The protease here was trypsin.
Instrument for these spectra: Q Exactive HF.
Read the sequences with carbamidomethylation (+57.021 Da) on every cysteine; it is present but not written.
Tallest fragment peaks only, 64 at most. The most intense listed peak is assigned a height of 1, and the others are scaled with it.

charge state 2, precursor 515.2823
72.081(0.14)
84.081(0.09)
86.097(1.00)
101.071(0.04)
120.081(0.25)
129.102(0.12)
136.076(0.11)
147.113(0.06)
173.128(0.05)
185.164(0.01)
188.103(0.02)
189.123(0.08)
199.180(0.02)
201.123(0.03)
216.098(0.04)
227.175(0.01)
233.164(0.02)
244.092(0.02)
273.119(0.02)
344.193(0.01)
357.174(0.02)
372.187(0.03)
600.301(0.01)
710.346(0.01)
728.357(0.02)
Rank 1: NTGVLDQIIG
Certainty: 99%
Mods: none
Molecular formula: C44H76N12O16
Monoisotopic mass: 1028.5502 Da
Error: -0.2 ppm
Explained intensity: 67%
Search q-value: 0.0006
Precursor neutral mass: 1028.550 Da
Order not shown by the fragments: N1-T2, L5-D6, I9-G10
Interpreted peaks:
189.123,y2
216.098,b2
273.119,b3
372.187,b4
600.301,b6
728.357,b7
710.346,b7-H2O
188.103,a2
344.193,a4
199.180,int. II-CO
227.175,int. II
244.092,int. DQ
357.174,int. LDQ
72.081,V immonium
86.097,L/I immonium
101.071,Q immonium